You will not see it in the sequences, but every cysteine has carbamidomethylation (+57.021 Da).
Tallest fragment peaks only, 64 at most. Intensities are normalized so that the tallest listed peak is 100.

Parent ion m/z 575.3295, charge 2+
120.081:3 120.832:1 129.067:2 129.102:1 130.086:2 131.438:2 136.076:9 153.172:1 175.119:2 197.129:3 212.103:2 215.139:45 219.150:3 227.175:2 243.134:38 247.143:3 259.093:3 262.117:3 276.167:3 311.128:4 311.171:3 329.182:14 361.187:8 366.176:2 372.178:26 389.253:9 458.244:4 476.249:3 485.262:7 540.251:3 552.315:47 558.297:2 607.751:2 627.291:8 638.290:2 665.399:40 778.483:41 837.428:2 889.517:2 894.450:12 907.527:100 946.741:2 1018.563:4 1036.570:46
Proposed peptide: IEELIYITR (50%); else IEELIYLTR (50%)
The I/L forms fit the peaks equally well.
Observed mass: 1148.644 Da
Interpreted peaks for the first candidate:
m/z 136.08: Imm-Y
m/z 175.12: y1
m/z 215.14: a2
m/z 227.18: internal LI
m/z 243.13: b2
m/z 259.09: internal EE
m/z 276.17: y2
m/z 372.18: b3
m/z 389.25: y3
m/z 485.26: b4
m/z 552.32: y4
m/z 665.40: y5
m/z 778.48: y6
m/z 889.52: y7-H2O
m/z 907.53: y7
m/z 1018.56: y8-H2O
m/z 1036.57: y8

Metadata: The study's record names Spodoptera frugiperda and Trichoplusia ni. Experimental condition: strain: High Five; material: cells; extract: tryptic peptides, high pH reversed-phase prefractionated; method: MaxQuant Andromeda peak list, HCD FTMS. Enzyme: trypsin. Fragments with a clear isotope pattern were recalculated as singly charged ions.